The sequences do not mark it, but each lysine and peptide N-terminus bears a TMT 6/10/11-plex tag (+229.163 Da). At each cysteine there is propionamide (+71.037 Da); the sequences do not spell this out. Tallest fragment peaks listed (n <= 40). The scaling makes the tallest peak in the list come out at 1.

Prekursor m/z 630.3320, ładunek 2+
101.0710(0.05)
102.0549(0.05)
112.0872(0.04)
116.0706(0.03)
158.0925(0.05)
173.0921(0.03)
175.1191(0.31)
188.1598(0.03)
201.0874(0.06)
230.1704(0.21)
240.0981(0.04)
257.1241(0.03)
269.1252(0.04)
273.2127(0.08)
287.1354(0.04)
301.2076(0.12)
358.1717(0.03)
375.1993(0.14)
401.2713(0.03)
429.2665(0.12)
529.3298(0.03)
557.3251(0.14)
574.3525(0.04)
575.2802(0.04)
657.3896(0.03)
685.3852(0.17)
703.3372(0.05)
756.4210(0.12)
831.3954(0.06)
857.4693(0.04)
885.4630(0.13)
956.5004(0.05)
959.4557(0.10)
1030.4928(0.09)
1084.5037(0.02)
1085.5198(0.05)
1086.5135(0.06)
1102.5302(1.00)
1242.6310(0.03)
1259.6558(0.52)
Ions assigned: {"175.1191": "y1 +R", "375.1993": "y3 +AE", "575.2802": "y5 +AE", "703.3372": "y6 +Q", "831.3954": "y7 +Q", "959.4557": "y8 +Q", "301.2076": "b1 +A", "429.2665": "b2 +Q", "557.3251": "b3 +Q", "685.3852": "b4 +Q", "756.4210": "b5 +A", "885.4630": "b6 +E", "956.5004": "b7 +A", "158.0925": "y1-NH3", "287.1354": "y2-NH3", "358.1717": "y3-NH3", "273.2127": "a1", "401.2713": "a2", "529.3298": "a3", "657.3896": "a4", "857.4693": "a6", "1259.6558": "precursor", "173.0921": "internal-AE-CO", "201.0874": "internal-AE", "257.1241": "internal-QQ", "101.0710": "Q immonium", "102.0549": "E immonium", "112.0872": "R-NH3 immonium", "230.1704": "tag ion"}
Sequence: AQQQAEAER
ID confidence: 0.99
PTMs: only the fixed ones | Precursor error: +2.0 ppm | Explained intensity: 67% | From protein: Plectin (Plec, Q9QXS1) | Observed mass: 1258.649 Da | Order taken from the database: none

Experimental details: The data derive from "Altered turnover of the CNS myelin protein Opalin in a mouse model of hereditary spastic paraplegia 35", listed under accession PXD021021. Derived from Mus musculus. Recorded for this sample: material: brain myelin; mixed conditions: wild type and FA2H knockout at 6, 13 and 17 months. The protein sample was treated with trypsin for digestion. For these measurements the instrument was LTQ Orbitrap Velos. Note that fragments of known charge are reported as if singly charged.